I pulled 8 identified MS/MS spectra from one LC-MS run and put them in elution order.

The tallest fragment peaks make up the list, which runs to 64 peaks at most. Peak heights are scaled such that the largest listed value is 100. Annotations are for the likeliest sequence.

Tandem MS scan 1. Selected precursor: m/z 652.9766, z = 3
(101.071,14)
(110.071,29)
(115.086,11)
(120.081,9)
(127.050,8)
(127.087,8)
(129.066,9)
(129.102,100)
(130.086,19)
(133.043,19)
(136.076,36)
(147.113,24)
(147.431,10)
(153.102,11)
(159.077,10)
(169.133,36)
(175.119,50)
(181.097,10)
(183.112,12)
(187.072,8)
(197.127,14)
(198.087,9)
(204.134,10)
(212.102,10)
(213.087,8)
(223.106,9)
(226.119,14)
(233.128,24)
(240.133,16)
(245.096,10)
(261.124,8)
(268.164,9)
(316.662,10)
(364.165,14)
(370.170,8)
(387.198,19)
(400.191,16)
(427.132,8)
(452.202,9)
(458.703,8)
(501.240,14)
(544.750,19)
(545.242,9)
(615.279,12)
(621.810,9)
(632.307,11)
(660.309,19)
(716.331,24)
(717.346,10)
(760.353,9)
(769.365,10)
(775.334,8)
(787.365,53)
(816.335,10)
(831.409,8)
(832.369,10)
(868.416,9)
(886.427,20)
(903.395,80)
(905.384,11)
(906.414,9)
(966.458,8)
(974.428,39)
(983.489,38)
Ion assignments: 175.119 (y1 +R) | 387.198 (y3 +PD) | 501.240 (y4 +N) | 615.279 (y5 +N) | 716.331 (y6 +T) | 787.365 (y7 +A) | 983.489 (y9 +PV) | 129.066 (b2 +AG) | 400.191 (b4 +DR) | 660.309 (b6 +PY) | 903.395 (b8 +QD) | 452.202 (b8++) | 974.428 (b9 +A) | 370.170 (y3-NH3) | 769.365 (y7-H2O) | 966.458 (y9-NH3) | 906.414 (y16-NH3++) | 101.071 (a2) | 159.077 (int. DA-CO) | 169.133 (int. PV-CO) | 187.072 (int. DA) | 197.127 (int. PV) | 212.102 (int. NP) | 213.087 (int. PD) | 233.128 (int. PY-CO) | 261.124 (int. PY) | 268.164 (int. APV) | 136.076 (imm. Y)
Assignment: AGDRPYQDAPVATNNPDR - very high
Chemical formula: C81H125N27O30

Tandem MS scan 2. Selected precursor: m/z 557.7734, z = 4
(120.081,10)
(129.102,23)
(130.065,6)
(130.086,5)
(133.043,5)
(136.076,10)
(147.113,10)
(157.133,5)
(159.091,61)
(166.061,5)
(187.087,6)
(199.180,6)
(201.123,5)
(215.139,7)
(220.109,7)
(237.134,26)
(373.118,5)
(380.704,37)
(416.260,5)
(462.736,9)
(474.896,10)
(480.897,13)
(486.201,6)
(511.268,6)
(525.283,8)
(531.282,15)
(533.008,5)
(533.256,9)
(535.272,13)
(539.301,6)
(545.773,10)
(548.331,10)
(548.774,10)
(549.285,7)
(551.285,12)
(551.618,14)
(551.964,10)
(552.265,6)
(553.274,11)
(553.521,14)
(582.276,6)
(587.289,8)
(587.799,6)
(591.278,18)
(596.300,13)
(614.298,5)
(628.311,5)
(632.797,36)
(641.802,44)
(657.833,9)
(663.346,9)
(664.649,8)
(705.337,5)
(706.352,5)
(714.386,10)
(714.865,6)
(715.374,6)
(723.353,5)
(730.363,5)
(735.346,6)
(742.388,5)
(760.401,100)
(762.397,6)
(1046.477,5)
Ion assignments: 147.113 (y1 +K) | 663.346 (y5) | 760.401 (y6 +P) | 380.704 (y6++) | 664.649 (y16+++) | 533.008 (y17++++ +H) | 237.134 (b2 +VH) | 462.736 (b8++) | 511.268 (b9++ +P) | 591.278 (b10++ +C(+57.02)) | 641.802 (b11++ +T) | 129.102 (y1-H2O) | 130.086 (y1-NH3) | 742.388 (y6-H2O) | 582.276 (b10-H2O++) | 632.797 (b11-H2O++) | 553.274 (p-H2O++++) | 553.521 (p-NH3++++) | 373.118 (int. PDC(+57.02)) | 486.201 (int. PDC(+57.02)L) | 614.298 (int. PDC(+57.02)LK) | 120.081 (imm. F) | 133.043 (imm. C(cam)) | 159.091 (imm. W) | 533.256 (y17++++ iso1)
Assignment: VHTGERPFPC(+57.02)TWPDC(+57.02)LKK - very high
Chemical formula: C99H150N28O27S2

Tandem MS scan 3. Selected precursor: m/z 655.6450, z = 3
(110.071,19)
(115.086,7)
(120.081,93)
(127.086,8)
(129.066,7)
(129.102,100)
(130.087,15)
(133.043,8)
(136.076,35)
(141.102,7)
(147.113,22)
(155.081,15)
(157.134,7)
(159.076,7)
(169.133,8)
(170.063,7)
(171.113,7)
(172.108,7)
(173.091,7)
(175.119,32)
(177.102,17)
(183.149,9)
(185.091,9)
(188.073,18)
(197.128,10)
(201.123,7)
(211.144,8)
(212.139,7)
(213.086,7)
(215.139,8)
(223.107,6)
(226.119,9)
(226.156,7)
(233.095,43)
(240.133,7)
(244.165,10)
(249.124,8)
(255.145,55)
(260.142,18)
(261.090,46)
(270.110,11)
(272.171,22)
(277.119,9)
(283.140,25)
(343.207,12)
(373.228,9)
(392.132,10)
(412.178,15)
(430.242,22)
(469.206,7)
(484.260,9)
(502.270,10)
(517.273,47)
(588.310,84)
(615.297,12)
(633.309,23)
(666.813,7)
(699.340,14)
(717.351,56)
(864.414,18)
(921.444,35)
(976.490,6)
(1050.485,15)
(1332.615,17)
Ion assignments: 175.119 (y1 +R) | 272.171 (y2 +P) | 343.207 (y3 +A) | 172.108 (y3++) | 430.242 (y4 +S) | 517.273 (y5 +S) | 588.310 (y6 +A) | 717.351 (y7 +E) | 864.414 (y8 +F) | 921.444 (y9 +G) | 1050.485 (y10 +E) | 1332.615 (y13 +PGQ) | 666.813 (y13++) | 261.090 (b2 +ME) | 392.132 (b3 +M) | 633.309 (b5 +KL) | 255.145 (y2-NH3) | 699.340 (y7-H2O) | 615.297 (b5-H2O) | 233.095 (a2) | 127.086 (int. PG-CO) | 155.081 (int. PG) | 159.076 (int. AS) | 183.149 (int. LP-CO) | 211.144 (int. LP) | 249.124 (int. FE-CO) | 260.142 (int. MK) | 277.119 (int. FE) | 283.140 (int. PGQ) | 373.228 (int. MKL) | 469.206 (int. PGQEG) | 502.270 (int. EMKL) | 120.081 (imm. F)
Assignment: MEMKLPGQEGFEASSAPR - very high
Chemical formula: C83H133N23O28S2

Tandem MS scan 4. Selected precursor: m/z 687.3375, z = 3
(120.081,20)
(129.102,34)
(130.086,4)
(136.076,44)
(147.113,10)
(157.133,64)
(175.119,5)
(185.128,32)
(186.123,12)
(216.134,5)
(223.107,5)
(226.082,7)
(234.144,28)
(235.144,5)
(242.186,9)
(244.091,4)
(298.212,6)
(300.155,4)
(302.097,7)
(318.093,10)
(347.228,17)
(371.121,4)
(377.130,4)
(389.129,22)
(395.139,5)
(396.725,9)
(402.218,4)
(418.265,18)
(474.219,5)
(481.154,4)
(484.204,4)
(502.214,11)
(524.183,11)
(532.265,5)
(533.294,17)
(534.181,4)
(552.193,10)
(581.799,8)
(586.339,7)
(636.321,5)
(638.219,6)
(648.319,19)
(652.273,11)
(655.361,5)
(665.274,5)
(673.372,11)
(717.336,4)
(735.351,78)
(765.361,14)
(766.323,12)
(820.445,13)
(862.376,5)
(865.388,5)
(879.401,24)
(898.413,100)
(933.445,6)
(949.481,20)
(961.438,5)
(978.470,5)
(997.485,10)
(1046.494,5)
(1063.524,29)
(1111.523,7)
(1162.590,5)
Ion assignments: 147.113 (y1 +K) | 234.144 (y2 +S) | 347.228 (y3 +L) | 418.265 (y4 +A) | 533.294 (y5 +D) | 648.319 (y6 +D) | 735.351 (y7 +S) | 898.413 (y8 +Y) | 997.485 (y9 +V) | 1111.523 (y10 +N) | 185.128 (b2 +AI) | 298.212 (b3 +L) | 586.339 (b5 +KC(+57.02)) | 673.372 (b6 +S) | 820.445 (b7 +F) | 949.481 (b8 +E) | 1063.524 (b9 +N) | 532.265 (b9++) | 1162.590 (b10 +V) | 581.799 (b10++) | 129.102 (y1-H2O) | 130.086 (y1-NH3) | 216.134 (y2-H2O) | 717.336 (y7-H2O) | 655.361 (b6-H2O) | 1046.494 (b9-NH3) | 157.133 (a2) | 226.082 (int. EN-H2O) | 242.186 (int. LK) | 244.091 (int. EN) | 300.155 (int. DAL) | 302.097 (int. DDA) | 318.093 (int. SDD) | 377.130 (int. C(+57.02)SF-H2O) | 389.129 (int. SDDA) | 395.139 (int. C(+57.02)SF) | 402.218 (int. LKC(+57.02)) | 481.154 (int. YSDD) | 524.183 (int. C(+57.02)SFE) | 120.081 (imm. F) | 136.076 (imm. Y)
Assignment: AILKC(+57.02)SFENVYSDDALSK - very high
Chemical formula: C90H142N22O31S

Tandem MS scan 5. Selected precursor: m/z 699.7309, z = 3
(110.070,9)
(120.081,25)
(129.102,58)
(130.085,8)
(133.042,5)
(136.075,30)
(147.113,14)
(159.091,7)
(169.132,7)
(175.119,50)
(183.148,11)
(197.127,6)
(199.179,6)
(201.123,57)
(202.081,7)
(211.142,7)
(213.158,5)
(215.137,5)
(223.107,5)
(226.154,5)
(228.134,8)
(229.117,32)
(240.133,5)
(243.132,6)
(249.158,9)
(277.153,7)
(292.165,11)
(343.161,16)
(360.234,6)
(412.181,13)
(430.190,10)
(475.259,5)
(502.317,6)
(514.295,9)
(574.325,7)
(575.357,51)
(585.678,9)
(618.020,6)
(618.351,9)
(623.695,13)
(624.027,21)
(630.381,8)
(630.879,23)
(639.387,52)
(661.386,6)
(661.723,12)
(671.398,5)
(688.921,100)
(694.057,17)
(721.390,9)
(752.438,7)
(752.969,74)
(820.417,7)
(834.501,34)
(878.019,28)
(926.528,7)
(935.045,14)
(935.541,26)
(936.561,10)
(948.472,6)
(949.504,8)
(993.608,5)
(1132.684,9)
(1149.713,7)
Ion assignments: 175.119 (y1 +R) | 514.295 (y4 +PLE) | 1149.713 (y10) | 575.357 (y10++) | 639.387 (y11++ +Q) | 688.921 (y12++ +V) | 752.969 (y13++ +K) | 834.501 (y14++ +Y) | 878.019 (y15++ +S) | 585.678 (y15+++) | 935.045 (y16++ +N) | 623.695 (y16+++) | 661.386 (y17+++ +L) | 229.117 (b2 +DL) | 343.161 (b3 +N) | 430.190 (b4 +S) | 820.417 (b7 +YKV) | 948.472 (b8 +Q) | 752.438 (y6-NH3) | 936.561 (y8-NH3) | 1132.684 (y10-NH3) | 630.381 (y11-H2O++) | 630.879 (y11-NH3++) | 926.528 (y16-NH3++) | 412.181 (b4-H2O) | 201.123 (a2) | 694.057 (p-NH3+++) | 169.132 (int. PV-CO) | 183.148 (int. PL-CO) | 197.127 (int. PV) | 202.081 (int. NS) | 211.142 (int. PL) | 213.158 (int. IV) | 215.137 (int. LE-CO) | 228.134 (int. LN) | 243.132 (int. LE) | 292.165 (int. YK) | 136.075 (imm. Y) | 624.027 (y16+++ iso1) | 661.723 (y17+++ iso1) | 935.541 (y16++ iso1)
Assignment: DLNSYKVQPVAIVRPLER - very high
Chemical formula: C94H157N27O27

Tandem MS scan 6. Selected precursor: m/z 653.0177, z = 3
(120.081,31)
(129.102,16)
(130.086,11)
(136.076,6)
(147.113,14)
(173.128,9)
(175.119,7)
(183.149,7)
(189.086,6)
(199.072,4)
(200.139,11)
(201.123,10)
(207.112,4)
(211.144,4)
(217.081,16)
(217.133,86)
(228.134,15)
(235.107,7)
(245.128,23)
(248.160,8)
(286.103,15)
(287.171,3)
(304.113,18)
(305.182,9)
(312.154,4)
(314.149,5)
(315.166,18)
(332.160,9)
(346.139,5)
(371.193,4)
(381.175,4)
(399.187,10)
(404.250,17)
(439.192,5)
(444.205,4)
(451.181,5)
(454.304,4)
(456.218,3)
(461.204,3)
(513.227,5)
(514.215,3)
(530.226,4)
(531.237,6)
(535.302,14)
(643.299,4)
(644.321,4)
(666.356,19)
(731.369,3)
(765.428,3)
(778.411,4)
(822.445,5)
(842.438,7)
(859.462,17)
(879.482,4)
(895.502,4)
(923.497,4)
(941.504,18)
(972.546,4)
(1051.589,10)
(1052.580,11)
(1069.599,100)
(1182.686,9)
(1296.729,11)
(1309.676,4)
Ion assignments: 147.113 (y1 +K) | 248.160 (y2 +T) | 305.182 (y3 +G) | 404.250 (y4 +V) | 859.462 (y8) | 972.546 (y9 +L) | 1069.599 (y10 +P) | 535.302 (y10++) | 1182.686 (y11 +I) | 1296.729 (y12 +N) | 245.128 (b2 +PF) | 332.160 (b3 +S) | 461.204 (b4 +E) | 129.102 (y1-H2O) | 130.086 (y1-NH3) | 287.171 (y3-H2O) | 842.438 (y8-NH3) | 1051.589 (y10-H2O) | 1052.580 (y10-NH3) | 314.149 (b3-H2O) | 530.226 (b5-H2O) | 217.133 (a2) | 173.128 (int. SL-CO) | 183.149 (int. IP-CO) | 189.086 (int. SE-CO) | 199.072 (int. SE-H2O) | 200.139 (int. LN-CO) | 201.123 (int. SL) | 207.112 (int. FS-CO) | 211.144 (int. IP) | 217.081 (int. SE) | 228.134 (int. LN) | 235.107 (int. FS) | 286.103 (int. SES-H2O) | 304.113 (int. SES) | 315.166 (int. SLN) | 444.205 (int. ESLN) | 451.181 (int. FSES) | 456.218 (int. PRSD) | 666.356 (int. PLPRSD) | 120.081 (imm. F)
Assignment: PFSESLNIPLPRSDVGTK - very high
Chemical formula: C87H141N23O28

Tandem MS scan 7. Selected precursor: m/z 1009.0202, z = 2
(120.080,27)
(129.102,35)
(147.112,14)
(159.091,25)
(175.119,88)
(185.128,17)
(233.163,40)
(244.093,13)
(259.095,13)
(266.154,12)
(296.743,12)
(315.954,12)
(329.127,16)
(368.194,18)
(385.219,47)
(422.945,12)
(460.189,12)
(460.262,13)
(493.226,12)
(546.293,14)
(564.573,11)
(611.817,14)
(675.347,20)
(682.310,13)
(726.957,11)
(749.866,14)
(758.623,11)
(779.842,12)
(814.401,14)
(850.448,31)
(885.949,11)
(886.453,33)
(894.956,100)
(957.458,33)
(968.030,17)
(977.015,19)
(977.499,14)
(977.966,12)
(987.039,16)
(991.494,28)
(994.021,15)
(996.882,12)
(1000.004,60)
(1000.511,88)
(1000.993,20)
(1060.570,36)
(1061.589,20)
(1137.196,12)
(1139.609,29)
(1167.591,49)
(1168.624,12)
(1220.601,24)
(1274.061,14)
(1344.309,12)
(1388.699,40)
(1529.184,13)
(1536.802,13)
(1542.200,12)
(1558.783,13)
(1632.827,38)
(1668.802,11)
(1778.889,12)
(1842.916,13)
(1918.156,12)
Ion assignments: 175.119 (y1 +R) | 850.448 (y8) | 1060.570 (y10 +PI) | 1220.601 (y11 +C(+57.02)) | 1388.699 (y13 +PA) | 1632.827 (y15 +PF) | 894.956 (y16++ +R) | 385.219 (b3 +IDR) | 957.458 (b8) | 1167.591 (b10 +PI) | 1842.916 (b17) | 885.949 (y16-H2O++) | 886.453 (y16-NH3++) | 368.194 (b3-NH3) | 1000.004 (p-H2O++) | 1000.511 (p-NH3++) | 329.127 (int. PAC(+57.02)) | 120.080 (imm. F)
Assignment: IDRPFPAC(+57.02)PIPLSSSFGR - high
Chemical formula: C91H141N25O25S

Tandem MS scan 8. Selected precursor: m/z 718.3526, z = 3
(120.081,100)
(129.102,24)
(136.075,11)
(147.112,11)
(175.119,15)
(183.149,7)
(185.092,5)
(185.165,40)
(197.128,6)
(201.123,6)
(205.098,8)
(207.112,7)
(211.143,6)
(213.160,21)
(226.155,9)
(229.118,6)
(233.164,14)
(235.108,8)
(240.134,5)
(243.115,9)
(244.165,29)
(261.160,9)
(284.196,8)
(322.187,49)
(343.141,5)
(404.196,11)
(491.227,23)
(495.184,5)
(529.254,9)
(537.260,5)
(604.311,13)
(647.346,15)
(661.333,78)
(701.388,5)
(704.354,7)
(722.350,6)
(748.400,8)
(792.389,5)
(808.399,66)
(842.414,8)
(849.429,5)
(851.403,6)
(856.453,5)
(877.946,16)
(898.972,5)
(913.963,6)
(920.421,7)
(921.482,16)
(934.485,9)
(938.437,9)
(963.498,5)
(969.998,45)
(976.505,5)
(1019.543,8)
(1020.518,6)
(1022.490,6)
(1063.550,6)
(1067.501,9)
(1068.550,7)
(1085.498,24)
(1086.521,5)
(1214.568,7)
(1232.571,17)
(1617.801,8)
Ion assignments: 147.112 (y1 +K) | 244.165 (y2 +P) | 404.196 (y3 +C(+57.02)) | 491.227 (y4 +S) | 604.311 (y5 +I) | 661.333 (y6 +G) | 808.399 (y7 +F) | 921.482 (y8 +L) | 1068.550 (y9 +F) | 235.108 (b2 +FS) | 495.184 (b4 +ME) | 722.350 (b6 +KV) | 851.403 (b7 +E) | 938.437 (b8 +S) | 1085.498 (b9 +F) | 1232.571 (b10 +F) | 129.102 (y1-H2O) | 226.155 (y2-H2O) | 704.354 (b6-H2O) | 920.421 (b8-H2O) | 1067.501 (b9-H2O) | 1214.568 (b10-H2O) | 207.112 (a2) | 201.123 (int. IS) | 205.098 (int. FG) | 229.118 (int. VE) | 233.164 (int. FL-CO) | 261.160 (int. FL) | 120.081 (imm. F)
Assignment: FSMEKVESFFLFGISC(+57.02)PK - very high
Chemical formula: C101H149N21O27S2

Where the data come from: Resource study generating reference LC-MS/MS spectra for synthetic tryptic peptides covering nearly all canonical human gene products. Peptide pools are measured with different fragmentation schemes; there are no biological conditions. Fragmented using HCD. These are synthetic peptides, not a digest.